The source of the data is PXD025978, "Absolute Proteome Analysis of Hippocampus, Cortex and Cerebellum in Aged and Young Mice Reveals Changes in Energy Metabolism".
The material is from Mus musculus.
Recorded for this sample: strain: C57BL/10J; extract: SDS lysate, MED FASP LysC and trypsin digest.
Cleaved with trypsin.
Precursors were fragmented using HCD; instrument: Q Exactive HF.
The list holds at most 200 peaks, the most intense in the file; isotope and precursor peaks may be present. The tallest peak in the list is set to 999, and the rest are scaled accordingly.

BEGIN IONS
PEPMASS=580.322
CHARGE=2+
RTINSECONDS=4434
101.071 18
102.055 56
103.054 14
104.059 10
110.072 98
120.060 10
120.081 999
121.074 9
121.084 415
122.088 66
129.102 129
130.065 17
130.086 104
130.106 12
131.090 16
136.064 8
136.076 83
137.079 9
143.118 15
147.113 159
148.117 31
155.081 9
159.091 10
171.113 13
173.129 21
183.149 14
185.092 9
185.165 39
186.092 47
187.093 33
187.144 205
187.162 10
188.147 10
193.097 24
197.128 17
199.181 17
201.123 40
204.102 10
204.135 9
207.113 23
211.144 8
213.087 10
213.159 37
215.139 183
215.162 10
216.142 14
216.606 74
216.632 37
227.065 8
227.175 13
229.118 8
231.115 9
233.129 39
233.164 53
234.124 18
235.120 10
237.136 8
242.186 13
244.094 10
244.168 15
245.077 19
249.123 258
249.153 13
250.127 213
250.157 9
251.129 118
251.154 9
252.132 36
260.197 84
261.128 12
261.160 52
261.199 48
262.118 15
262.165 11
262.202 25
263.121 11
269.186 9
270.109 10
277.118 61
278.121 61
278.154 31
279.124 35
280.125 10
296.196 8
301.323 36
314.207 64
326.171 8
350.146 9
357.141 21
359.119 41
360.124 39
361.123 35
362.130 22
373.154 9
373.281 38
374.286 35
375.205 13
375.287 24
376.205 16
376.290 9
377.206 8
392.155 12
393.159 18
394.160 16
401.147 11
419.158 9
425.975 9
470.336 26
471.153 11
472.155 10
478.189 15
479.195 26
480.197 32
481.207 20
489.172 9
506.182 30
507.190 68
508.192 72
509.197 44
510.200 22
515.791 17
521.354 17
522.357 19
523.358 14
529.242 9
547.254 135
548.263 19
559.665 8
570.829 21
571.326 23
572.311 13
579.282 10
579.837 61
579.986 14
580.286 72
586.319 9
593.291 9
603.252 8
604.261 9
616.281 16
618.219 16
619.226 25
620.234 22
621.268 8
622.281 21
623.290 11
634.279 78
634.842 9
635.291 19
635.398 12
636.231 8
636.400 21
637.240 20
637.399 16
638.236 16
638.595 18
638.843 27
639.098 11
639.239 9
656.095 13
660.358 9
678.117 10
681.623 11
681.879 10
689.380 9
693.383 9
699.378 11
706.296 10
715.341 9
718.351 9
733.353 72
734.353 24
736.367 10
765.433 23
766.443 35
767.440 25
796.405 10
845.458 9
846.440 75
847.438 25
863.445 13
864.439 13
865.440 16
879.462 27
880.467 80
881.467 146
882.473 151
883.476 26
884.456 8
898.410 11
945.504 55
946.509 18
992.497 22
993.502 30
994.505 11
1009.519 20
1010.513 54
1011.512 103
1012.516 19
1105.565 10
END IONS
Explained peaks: y1 at 147.113; y2 at 278.154; y5 at 547.254; y6 at 634.279; y7 at 733.353; y8 at 846.440; y9 at 945.504; b2 at 215.139; b3 at 314.207; y1-H2O at 129.102; y1-NH3 at 130.086; y2-NH3 at 261.128; y5-H2O at 529.242; y6-H2O at 616.281; y7-H2O at 715.341; b2-H2O at 197.128; b3-H2O at 296.196; a2 at 187.144; int. PGD at 270.109; int. SPGD at 357.141; int. PGDM at 401.147; y1-H2O 13C at 130.106; y1-NH3 13C at 131.090; y1 13C at 148.117; a2 13C at 188.147; b2 13C at 216.142; y7 13C at 734.353; y8 13C at 847.438; y9 13C at 946.509
Peptide: TLVLVSPGDMK [very high]
Modifications: none | Formula: C51H90N12O16S | Monoisotopic mass: 1158.6318 Da | Matched intensity: 20% | Bonds covered: 7 of 10 | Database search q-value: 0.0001 | From protein: Tau-tubulin kinase 1 (Ttbk1, Q6PCN3) | Position in protein: 829-839 | Organism: Mus musculus | Measured neutral mass: 1158.629 Da | Residues the ladder does not order: T1-L2, P7-D9